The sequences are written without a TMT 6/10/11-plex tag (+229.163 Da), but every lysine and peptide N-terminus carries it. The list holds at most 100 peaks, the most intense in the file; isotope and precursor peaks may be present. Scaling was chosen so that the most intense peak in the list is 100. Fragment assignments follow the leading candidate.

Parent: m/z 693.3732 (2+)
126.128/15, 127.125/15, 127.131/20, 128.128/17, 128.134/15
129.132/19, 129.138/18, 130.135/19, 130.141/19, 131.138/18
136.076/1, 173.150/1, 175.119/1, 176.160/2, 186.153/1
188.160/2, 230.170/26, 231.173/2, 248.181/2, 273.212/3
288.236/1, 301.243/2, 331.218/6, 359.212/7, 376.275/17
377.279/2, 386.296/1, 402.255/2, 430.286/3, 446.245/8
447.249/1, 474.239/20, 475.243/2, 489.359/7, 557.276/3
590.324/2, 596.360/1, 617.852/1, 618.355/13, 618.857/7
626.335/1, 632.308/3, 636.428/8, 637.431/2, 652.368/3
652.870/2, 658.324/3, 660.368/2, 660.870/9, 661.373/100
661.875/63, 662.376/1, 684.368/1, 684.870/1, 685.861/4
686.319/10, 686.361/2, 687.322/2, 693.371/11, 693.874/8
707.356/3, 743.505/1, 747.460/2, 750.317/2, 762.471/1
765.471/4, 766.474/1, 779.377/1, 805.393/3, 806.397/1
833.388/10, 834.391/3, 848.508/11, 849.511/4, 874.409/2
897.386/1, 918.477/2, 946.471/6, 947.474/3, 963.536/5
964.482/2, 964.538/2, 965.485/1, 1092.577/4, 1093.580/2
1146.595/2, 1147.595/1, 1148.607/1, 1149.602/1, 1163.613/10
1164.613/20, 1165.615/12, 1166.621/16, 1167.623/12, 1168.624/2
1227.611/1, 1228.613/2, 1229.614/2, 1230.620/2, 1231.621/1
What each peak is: reporter ion 126.13, reporter ion 127.13, reporter ion 127.13, reporter ion 128.13, reporter ion 128.13, reporter ion 129.13, reporter ion 129.14, reporter ion 130.14, reporter ion 130.14, reporter ion 131.14, whole tag 230.17, whole tag isotope 231.17, a1+ 331.22, b1+ 359.21, y1+ 376.28, y1+ isotope 377.28, a2+ 446.25, a2+ isotope 447.25, b2+ 474.24, b2+ isotope 475.24, y2+ 489.36, b3-CH4SO+ 557.28, y3+ 636.43, y3+ isotope 637.43, prec-CH4SO++ 661.37, prec-CH4SO++ isotope 661.88, prec-CH4SO++ 2nd isotope 662.38, prec-H2O++ 684.37, prec-H2O++ isotope 684.87, b4-CH4SO+ 686.32, b4-CH4SO+ isotope 687.32, prec++ 693.37, prec++ isotope 693.87, y4-H2O+ 747.46, b4+ 750.32, y4+ 765.47, y4+ isotope 766.47, b5-CH4SO+ 833.39, b5-CH4SO+ isotope 834.39, y5-CH4SO+ 848.51, y5-CH4SO+ isotope 849.51, b5+ 897.39, b6-CH4SO+ 946.47, b6-CH4SO+ isotope 947.47, y6-CH4SO+ 963.54, y6-CH4SO+ isotope 964.54
Sequence: EDM(ox)EFLK, probability 0.99
Chemical formula: C56[13C]8H102N10[15N]2O19S; Calculated monoisotopic mass: 1384.7314 Da; Mass error: +0.3 ppm; Matched intensity: 74%; Cleavages seen: 6 of 6; Protein match: Uncharacterized protein, isoform A (Dmel\CG7646, Q9VW66); Residues: 13-19; Organism: Drosophila melanogaster; Order not shown by the fragments: none

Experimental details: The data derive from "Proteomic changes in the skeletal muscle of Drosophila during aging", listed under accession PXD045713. The analysed material came from Drosophila melanogaster. Sample details: run type: fraction series; strain: w1118; material: thorax (skeletal muscle), male; mixed conditions: age 1 week and 8 weeks; fraction: 9. The protease here was trypsin. Acquisition details: instrument Orbitrap Fusion, fragmentation HCD.